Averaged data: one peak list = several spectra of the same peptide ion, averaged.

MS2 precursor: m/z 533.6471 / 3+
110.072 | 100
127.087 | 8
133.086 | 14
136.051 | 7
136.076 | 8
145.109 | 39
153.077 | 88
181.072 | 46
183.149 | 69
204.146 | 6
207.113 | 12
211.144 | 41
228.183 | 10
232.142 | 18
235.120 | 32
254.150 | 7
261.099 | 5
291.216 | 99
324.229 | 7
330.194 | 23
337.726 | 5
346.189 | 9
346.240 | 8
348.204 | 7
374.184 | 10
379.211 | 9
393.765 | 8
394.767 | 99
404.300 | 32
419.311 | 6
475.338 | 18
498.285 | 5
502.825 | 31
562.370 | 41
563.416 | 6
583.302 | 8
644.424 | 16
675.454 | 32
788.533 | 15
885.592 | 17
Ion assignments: 291.216 is y1 | 394.767 is y4^2+ | 145.109 is tag ion | 232.142 is b1 | 788.533 is y4 | 379.211 is b2 | 583.302 is b4 | 346.240 is y3^2+ | 204.146 is a1 | 563.416 is y2 | 337.726 is y3-17^2+ | 498.285 is a3
Best hit: [iTRAQ4plex]-SFFGLDPQK[iTRAQ4plex]K[iTRAQ4plex] - 99%
PTMs: an iTRAQ 4-plex tag on the N-terminus, an iTRAQ 4-plex tag on K9 and an iTRAQ 4-plex tag on K10
Theoretical neutral mass: 1597.9193 Da
Intensity explained: 31%
Residues the ladder does not order: F3-G4, L5-D6

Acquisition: Species of origin: Plasmodium falciparum. Fragment ions were generated by HCD.